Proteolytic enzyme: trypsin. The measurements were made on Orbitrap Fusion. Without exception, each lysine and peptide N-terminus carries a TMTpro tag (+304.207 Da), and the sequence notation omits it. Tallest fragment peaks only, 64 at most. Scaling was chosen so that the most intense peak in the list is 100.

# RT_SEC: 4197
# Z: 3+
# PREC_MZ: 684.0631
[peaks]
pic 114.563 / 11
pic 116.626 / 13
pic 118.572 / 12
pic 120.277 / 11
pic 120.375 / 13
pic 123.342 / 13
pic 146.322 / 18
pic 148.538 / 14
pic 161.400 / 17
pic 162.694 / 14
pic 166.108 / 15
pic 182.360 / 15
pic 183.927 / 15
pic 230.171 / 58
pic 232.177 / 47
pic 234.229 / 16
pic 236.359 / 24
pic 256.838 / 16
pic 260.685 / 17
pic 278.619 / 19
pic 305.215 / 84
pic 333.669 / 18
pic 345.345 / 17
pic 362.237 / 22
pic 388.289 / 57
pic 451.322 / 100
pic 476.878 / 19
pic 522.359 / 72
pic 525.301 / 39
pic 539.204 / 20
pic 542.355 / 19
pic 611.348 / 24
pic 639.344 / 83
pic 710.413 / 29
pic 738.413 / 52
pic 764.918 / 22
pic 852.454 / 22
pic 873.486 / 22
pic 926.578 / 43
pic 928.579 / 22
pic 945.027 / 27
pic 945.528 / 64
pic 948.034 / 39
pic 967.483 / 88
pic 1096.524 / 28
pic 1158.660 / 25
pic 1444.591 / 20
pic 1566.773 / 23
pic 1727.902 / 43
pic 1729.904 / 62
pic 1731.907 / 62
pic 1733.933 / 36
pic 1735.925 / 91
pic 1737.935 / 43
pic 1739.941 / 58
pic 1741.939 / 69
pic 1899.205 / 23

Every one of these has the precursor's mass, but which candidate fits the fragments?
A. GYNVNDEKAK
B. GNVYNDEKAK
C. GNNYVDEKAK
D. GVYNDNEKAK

A, sequence GYNVNDEKAK. The counts of b and y ions that match are 11 for A, 9 for B, 8 for C and 8 for D.

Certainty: confident, 99%
Fragment matches:
y1	451.322
b6	967.483
whole tag	305.215
b3	639.344
y2	522.359
b4	738.413
b2	525.301
a4	710.413
b7	1096.524
a3	611.348
b5	852.454
b8²⁺	764.918
b1	362.237
y4²⁺	542.355